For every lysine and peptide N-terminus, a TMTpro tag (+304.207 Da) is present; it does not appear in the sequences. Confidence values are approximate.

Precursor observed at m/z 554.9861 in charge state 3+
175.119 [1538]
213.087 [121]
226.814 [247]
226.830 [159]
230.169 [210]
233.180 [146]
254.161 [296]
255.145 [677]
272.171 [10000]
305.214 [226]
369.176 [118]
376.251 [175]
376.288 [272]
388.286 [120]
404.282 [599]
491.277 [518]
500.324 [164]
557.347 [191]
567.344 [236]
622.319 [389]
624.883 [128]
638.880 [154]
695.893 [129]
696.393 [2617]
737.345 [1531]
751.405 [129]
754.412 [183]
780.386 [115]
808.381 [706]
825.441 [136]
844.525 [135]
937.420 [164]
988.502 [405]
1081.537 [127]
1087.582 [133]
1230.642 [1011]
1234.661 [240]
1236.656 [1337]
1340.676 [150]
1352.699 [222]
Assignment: VYKNYDPR
Posterior probability: 0.99
Molecular formula: C64[13C]14H121N15[15N]4O20; Monoisotopic mass: 1661.9386 Da; Mass error: -1.3 ppm; Intensity explained: 66%; Cleavages seen: 7 of 7; Neutral mass: 1661.936 Da; Order taken from the database: none
Fragment ions:
272.171,y2+
696.393,b6++
175.119,y1+
255.145,y2-NH3+
404.282,b1+
254.161,y2-H2O+
376.288,a1+
567.344,b2+
305.214,intact tag
557.347,b4++
500.324,b3++
638.880,b5++
825.441,KNYD internal
213.087,DP internal

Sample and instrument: Digest: trypsin. Note that the instrument was Orbitrap Fusion Lumos.